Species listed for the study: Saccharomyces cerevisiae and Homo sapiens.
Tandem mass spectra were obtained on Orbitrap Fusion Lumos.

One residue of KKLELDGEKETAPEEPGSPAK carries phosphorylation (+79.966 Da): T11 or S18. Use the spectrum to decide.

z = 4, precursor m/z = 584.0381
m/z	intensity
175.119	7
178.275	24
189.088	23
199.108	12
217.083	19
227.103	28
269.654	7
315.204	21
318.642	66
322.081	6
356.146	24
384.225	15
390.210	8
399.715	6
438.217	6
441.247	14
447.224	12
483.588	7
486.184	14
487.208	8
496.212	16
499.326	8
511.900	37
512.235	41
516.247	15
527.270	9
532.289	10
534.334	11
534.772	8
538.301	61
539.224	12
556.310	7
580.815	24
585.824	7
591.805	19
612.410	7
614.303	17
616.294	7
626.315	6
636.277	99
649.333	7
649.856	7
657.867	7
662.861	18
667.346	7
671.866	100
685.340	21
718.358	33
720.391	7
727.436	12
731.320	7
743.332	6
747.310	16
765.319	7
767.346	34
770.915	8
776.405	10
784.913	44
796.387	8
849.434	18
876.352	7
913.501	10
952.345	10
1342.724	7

S18 accounts for y_6++ at 318.642, y_6 at 636.277 and b_12++ at 671.866, which T11 cannot do. The modified residue is S18: KKLELDGEKETAPEEPGS[Phospho]PAK.

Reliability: 99%
Peak labels: y_3 +PAK 315.204 | y_5 +GS[Phospho] 539.224 | y_6 +P 636.277 | y_6++ 318.642 | y_7 +E 765.319 | y_9++ +PE 496.212 | b_4 499.326 | b_5 +L 612.410 | b_6 +D 727.436 | b_8 +GE 913.501 | b_10++ +KE 585.824 | b_12 +TA 1342.724 | b_12++ 671.866 | b_13++ +P 720.391 | b_14++ +E 784.913 | b_15++ +E 849.434 | y_4-H3PO4 384.225 | y_5-H3PO4 441.247 | y_6-H3PO4 538.301 | y_6-H3PO4++ 269.654 | y_7-H3PO4 667.346 | y_7-H2O 747.310 | y_8-H3PO4 796.387 | y_8-H2O 876.352 | y_9-H3PO4++ 447.224 | y_9-H2O++ 487.208 | b_12-H2O++ 662.861 | b_14-NH3++ 776.405 | int(PE-CO) 199.108 | int(PE) 227.103 | int(PGS[Phospho]) 322.081 | int(PEE) 356.146